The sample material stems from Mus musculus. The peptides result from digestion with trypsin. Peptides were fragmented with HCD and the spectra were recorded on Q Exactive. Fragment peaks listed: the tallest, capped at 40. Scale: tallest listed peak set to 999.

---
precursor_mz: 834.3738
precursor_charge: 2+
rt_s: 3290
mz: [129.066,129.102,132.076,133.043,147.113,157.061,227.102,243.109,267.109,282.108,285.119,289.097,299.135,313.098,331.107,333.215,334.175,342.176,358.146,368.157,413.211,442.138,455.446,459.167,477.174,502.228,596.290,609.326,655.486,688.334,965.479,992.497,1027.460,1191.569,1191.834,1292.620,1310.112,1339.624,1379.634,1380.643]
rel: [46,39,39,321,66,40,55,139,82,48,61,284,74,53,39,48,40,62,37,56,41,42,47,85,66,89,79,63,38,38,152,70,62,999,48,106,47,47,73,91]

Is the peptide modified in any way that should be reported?
Yes: carbamidomethylation on C3.

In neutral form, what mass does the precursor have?
1666.733 Da, from (m/z − 1.00728) × 2.

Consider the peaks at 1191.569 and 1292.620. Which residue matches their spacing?
For a gap of 101.051, the match is threonine (T), with residue mass 101.048.

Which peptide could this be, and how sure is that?
GAC[Carbamidomethyl]STPEMPQFESVK
P(correct): 99%

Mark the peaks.
129.066 -> b2, 129.102 -> y1-H2O, 133.043 -> C(cam) immonium, 147.113 -> y1, 227.102 -> int PE, 289.097 -> b3, 333.215 -> y3, 358.146 -> int PEM, 459.167 -> b5-H2O, 477.174 -> b5, 502.228 -> int PQFE, 596.290 -> y10 2+, 609.326 -> y5, 688.334 -> int PQFESV, 965.479 -> y8, 1191.569 -> y10, 1292.620 -> y11

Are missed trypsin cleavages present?
No, none.